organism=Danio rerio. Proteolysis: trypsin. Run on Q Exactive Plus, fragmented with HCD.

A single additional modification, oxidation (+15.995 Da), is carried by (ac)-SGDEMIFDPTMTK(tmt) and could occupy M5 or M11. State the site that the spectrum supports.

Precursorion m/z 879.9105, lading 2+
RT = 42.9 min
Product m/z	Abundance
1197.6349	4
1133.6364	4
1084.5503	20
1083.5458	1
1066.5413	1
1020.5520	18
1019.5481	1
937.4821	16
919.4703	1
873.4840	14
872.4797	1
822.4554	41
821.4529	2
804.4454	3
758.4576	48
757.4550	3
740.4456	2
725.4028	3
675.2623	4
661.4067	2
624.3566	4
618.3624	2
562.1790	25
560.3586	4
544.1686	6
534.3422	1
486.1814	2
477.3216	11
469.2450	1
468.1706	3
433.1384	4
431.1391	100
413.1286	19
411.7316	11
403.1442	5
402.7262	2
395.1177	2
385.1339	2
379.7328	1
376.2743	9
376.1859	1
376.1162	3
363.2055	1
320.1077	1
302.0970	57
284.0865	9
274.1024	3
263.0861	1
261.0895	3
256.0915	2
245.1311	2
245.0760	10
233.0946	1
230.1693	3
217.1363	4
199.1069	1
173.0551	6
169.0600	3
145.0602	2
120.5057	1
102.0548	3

M11 is the modified position, so the peptide reads (ac)-SGDEMIFDPTM(ox)TK(tmt). Judged by b5 at 562.1790, y5 at 822.4554 and y7 at 1084.5503, the fit is to M11 and not to M5.

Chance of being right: 0.99
Identified fragments:
a1: 102.0548
GD-CO internal: 145.0602
b2-H2O: 169.0600
GD internal: 173.0551
PT internal: 199.1069
MI-CO internal: 217.1363
whole tag: 230.1693
EM-CO internal: 233.0946
DE internal: 245.0760
MI internal: 245.1311
EM internal: 261.0895
a3: 274.1024
b3-H2O: 284.0865
b3: 302.0970
DEM internal: 376.1162
IFD internal: 376.1859
y1: 376.2743
a4: 403.1442
b4-H2O: 413.1286
b4: 431.1391
GDEM internal: 433.1384
y6++: 469.2450
y2: 477.3216
b5-H2O: 544.1686
y3-CH4SO: 560.3586
b5: 562.1790
y3: 624.3566
y4-CH4SO: 661.4067
b6: 675.2623
y4: 725.4028
y5-CH4SO: 758.4576
y5-H2O: 804.4454
y5: 822.4554
y6-CH4SO: 873.4840
y6-H2O: 919.4703
y6: 937.4821
y7-CH4SO: 1020.5520
y7-H2O: 1066.5413
y7: 1084.5503
y8-CH4SO: 1133.6364
y8: 1197.6349